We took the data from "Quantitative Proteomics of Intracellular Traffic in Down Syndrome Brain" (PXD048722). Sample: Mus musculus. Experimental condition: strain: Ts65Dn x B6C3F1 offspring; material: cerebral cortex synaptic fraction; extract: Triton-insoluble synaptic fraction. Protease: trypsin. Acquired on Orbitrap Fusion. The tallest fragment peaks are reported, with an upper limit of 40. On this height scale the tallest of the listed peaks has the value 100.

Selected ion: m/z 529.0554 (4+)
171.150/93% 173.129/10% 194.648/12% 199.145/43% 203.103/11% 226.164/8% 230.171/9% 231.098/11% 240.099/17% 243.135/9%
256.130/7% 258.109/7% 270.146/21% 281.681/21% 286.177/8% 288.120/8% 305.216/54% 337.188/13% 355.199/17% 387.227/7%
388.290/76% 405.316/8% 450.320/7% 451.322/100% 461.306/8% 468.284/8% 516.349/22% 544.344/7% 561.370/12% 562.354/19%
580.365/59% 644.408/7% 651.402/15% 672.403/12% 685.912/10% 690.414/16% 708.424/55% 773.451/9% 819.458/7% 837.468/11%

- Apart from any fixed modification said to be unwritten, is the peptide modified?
  Yes, this peptide carries a TMTpro tag on K8 and a TMTpro tag on K14.

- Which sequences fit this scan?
  VVSSIEQK(+304.21)TEGAEK(+304.21) - 99%

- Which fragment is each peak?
  a2 at 171.15 | b2 at 199.15 | int TE-CO at 203.10 | y1^2 at 226.16 | int TE at 231.10 | int EQ-H2O at 240.10 | int IE at 243.14 | int EQ at 258.11 | y2-H2O^2 at 281.68 | b3 at 286.18 | int TEG at 288.12 | whole tag at 305.22 | b4-H2O at 355.20 | int VSSI at 387.23 | y1 at 451.32 | b5-H2O at 468.28 | int QK(+304.21) at 561.37 | y2-H2O at 562.35 | y2 at 580.37 | y3 at 651.40 | y7^2 at 685.91 | y4-H2O at 690.41 | y4 at 708.42 | y5-H2O at 819.46 | y5 at 837.47

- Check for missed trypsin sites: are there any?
  1, after K8.